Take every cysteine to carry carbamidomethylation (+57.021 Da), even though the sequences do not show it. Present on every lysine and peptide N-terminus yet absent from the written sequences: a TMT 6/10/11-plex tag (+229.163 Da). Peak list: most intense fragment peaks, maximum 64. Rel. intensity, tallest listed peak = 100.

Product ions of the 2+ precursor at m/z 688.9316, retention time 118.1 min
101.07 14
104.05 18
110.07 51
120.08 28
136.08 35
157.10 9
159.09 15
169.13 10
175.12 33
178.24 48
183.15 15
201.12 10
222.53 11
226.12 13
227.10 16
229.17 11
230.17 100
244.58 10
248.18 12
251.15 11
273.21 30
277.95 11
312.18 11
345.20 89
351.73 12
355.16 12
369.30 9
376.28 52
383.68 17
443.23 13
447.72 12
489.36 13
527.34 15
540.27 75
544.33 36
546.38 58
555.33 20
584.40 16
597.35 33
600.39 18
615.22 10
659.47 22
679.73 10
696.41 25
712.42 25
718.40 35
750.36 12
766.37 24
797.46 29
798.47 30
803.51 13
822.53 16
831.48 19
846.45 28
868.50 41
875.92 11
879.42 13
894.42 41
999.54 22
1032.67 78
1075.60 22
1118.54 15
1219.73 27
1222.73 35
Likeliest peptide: DPLYIGLK
How sure: 0.99
Competing matches: none in contention
Modified residues: only the fixed ones
Chemical formula: C60[13C]8H111N11[15N]2O16
Theoretical neutral mass: 1375.8481 Da
Explained intensity: 34%
Backbone bonds with an ion: 6 of 7
Taxon: Felis catus
Measured neutral mass: 1375.849 Da
Interpreted peaks:
  136.08 Y immonium
  230.17 tag ion
  345.20 b1
  376.28 y1
  489.36 y2
  527.34 a3
  546.38 y3
  555.33 b3
  659.47 y4
  718.40 b4
  822.53 y5
  831.48 b5
  1032.67 y7

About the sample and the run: Sample origin: Felis catus. Experimental condition: material: kidney medulla. The proteins had been digested by trypsin. Acquired on Orbitrap Fusion Lumos.